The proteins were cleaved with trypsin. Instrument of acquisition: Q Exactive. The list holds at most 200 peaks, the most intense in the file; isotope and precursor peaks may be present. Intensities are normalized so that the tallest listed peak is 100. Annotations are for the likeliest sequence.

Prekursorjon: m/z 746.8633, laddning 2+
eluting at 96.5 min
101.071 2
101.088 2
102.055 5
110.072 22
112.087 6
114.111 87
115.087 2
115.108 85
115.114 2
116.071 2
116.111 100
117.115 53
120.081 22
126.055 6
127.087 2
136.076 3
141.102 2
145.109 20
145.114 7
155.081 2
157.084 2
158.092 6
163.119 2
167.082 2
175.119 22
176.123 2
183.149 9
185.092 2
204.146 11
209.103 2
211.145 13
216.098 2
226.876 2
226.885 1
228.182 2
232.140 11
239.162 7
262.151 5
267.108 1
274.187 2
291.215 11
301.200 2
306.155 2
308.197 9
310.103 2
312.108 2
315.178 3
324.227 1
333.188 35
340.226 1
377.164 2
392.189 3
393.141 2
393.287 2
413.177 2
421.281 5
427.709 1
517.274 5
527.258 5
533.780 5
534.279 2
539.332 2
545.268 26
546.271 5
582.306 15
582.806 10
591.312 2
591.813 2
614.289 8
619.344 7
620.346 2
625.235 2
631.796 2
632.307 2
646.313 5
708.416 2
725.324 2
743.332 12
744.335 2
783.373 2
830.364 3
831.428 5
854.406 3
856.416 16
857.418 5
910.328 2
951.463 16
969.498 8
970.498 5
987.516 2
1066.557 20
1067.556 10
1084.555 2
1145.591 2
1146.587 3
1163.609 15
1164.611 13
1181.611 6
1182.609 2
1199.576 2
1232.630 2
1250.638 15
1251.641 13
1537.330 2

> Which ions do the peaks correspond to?
116.11 -> reporter, 114.11 -> reporter, 115.11 -> reporter, 117.12 -> reporter, 333.19 -> y3, 545.27 -> y5, 175.12 -> y1, 145.11 -> intact tag, 1066.56 -> y10-H3PO4, 856.42 -> y8-H3PO4, 582.31 -> y11-H3PO4++, 1163.61 -> y11-H3PO4, 1164.61 -> y11-H3PO4 isotope, 211.15 -> int PL, 743.33 -> y7-H3PO4, 232.14 -> b1, 204.15 -> a1, 582.81 -> y11-H3PO4++ isotope, 1067.56 -> y10-H3PO4 isotope, 308.20 -> int PPL, 183.15 -> int PL-CO, 969.50 -> y9-H3PO4, 614.29 -> y6-H3PO4, 158.09 -> y1-NH3, 112.09 -> immonium R-NH3, 970.50 -> y9-H3PO4 isotope, 102.06 -> immonium E, 527.26 -> y5-H2O, 546.27 -> y5 isotope, 857.42 -> y8-H3PO4 isotope, 421.28 -> int PPLL, 533.78 -> y10-H3PO4++, 262.15 -> y2, 315.18 -> y3-H2O, 115.11 -> reporter, 534.28 -> y10-H3PO4++ isotope, 744.34 -> y7-H3PO4 isotope, 539.33 -> b4, 176.12 -> y1 isotope, 301.20 -> a2, 324.23 -> int PLL

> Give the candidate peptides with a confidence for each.
[+144.1021]-SPPLLES[+79.9663]PDASR (prob. 99%)